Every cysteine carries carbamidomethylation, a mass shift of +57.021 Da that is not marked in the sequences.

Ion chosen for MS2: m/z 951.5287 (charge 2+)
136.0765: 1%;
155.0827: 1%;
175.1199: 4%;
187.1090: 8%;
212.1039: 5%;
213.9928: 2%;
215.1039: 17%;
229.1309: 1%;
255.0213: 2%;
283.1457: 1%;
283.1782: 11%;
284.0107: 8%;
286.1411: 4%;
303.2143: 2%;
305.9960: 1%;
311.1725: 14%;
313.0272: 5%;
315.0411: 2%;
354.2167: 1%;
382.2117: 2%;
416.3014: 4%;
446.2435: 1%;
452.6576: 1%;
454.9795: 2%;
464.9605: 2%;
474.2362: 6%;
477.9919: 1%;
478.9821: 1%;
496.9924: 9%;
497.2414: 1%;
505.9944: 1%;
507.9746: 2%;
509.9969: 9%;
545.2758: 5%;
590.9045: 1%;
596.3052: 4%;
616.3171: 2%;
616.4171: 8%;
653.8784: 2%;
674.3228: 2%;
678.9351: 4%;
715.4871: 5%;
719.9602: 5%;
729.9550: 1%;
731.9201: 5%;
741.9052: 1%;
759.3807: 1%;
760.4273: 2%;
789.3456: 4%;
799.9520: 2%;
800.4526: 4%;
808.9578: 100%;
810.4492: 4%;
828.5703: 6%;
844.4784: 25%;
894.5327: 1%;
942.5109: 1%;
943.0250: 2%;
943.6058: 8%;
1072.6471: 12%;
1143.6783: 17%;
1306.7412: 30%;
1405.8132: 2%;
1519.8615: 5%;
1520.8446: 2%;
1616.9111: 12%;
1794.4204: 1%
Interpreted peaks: 175.12: y1 +R, 303.21: y2 +K, 416.30: y3 +I, 616.42: y5 +SI, 715.49: y6 +V, 828.57: y7 +I, 943.61: y8 +D, 1072.65: y9 +E, 1143.68: y10 +A, 1306.74: y11 +Y, 653.88: y11++, 1405.81: y12 +V, 731.92: y13++ +G, 1519.86: y14 +G, 760.43: y14++, 1616.91: y15 +P, 808.96: y15++, 844.48: y16++ +A, 215.10: b2 +DV, 286.14: b3 +A, 497.24: b6 +PGG, 596.31: b7 +V, 799.95: y15-H2O++, 800.45: y15-NH3++, 187.11: a2, 155.08: int PG, 212.10: int PGG, 311.17: int PGGV, 474.24: int PGGVY, 545.28: int PGGVYA, 136.08: immonium Y
Best candidate: DVAPGGVYAEDIVSIIKR 99%
Modifications: none | Monoisotopic mass: 1901.0258 Da | Explained intensity: 76% | Cleavages seen: 15 of 17 | From protein: Interleukin-18 receptor accessory protein (IL18RAP, O95256) | Residues: 456-473

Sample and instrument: Origin (species): Homo sapiens. For digestion, trypsin was used. Fragmented using HCD.